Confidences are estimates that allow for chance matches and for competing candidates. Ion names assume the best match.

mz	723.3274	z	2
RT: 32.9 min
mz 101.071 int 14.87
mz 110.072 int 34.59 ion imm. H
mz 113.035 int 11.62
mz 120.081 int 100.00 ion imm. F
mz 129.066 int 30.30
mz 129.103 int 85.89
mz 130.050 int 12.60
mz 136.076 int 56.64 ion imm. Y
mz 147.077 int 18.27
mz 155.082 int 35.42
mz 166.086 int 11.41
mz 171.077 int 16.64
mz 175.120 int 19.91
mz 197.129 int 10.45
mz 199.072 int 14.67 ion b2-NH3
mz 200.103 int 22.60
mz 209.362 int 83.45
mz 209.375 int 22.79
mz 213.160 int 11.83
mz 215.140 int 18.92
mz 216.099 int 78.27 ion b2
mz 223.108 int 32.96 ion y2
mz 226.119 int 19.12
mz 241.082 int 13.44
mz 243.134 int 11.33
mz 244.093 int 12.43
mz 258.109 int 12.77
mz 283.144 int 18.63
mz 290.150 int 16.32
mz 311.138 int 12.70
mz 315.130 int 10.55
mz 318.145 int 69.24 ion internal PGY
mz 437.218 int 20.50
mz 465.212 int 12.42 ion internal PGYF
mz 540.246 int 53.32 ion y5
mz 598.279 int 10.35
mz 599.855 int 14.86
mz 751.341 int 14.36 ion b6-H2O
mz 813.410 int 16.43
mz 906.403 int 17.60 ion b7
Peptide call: TNFDKYHPGYFG [tentative]

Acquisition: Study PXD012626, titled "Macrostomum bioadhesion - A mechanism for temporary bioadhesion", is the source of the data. Sample source (organism): Macrostomum lignano. Conditions of this sample: strain: DV1. Digestion protease: trypsin. Acquisition: HCD on Q Exactive.